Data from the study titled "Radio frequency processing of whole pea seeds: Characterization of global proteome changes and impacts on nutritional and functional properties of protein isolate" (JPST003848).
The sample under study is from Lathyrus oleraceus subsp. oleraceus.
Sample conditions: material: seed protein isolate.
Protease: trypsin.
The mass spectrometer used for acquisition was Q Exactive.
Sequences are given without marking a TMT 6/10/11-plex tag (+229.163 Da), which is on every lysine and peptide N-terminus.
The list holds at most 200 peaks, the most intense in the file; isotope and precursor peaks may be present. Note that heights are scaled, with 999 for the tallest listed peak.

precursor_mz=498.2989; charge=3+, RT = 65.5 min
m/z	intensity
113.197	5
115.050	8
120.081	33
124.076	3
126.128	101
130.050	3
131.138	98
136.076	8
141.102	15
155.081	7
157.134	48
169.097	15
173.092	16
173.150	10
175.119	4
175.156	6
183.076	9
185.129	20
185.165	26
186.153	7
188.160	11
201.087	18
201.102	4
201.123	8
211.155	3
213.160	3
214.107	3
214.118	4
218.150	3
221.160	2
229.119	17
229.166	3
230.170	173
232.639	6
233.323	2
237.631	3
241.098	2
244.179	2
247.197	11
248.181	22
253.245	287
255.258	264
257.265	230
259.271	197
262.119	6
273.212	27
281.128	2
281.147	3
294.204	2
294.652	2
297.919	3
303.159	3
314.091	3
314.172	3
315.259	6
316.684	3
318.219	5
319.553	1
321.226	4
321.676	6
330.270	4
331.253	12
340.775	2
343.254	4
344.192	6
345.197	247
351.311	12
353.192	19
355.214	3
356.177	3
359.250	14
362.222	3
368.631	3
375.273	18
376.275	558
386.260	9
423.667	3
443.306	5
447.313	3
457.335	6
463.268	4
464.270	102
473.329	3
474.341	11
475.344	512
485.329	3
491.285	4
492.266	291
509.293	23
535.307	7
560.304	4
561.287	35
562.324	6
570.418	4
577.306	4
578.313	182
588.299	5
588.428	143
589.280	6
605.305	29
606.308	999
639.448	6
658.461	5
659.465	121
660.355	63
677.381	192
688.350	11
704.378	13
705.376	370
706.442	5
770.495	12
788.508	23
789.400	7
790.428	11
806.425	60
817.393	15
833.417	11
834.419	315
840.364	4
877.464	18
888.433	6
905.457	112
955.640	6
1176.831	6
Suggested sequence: DFNVEALVK - very strong
Precursor mass error: +3.1 ppm
Explained intensity: 75%
Bond coverage: 8 of 8
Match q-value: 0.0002
Protein match: Protein disulfide-isomerase (KIW84_052612, A0A9D4WP68)
Protein positions: 229-237
Precursor neutral mass: 1491.875 Da
Assignments:
376.28  y1
475.34  y2
588.43  y3
659.47  y4
788.51  y5
345.20  b1
492.27  b2
606.31  b3
705.38  b4
834.42  b5
905.46  b6
359.25  y1-NH3
457.34  y2-H2O
570.42  y3-H2O
770.50  y5-H2O
588.30  b3-H2O
589.28  b3-NH3
688.35  b4-NH3
817.39  b5-NH3
888.43  b6-NH3
464.27  a2
578.31  a3
677.38  a4
806.43  a5
877.46  a6
157.13  int AL-CO
173.09  int EA-CO
183.08  int EA-H2O
185.13  int AL
185.17  int LV-CO
201.09  int EA
201.12  int VE-CO
213.16  int LV
214.12  int NV
229.12  int VE
262.12  int FN
314.17  int EAL
120.08  immonium F
230.17  tag ion
126.13  reporter
131.14  reporter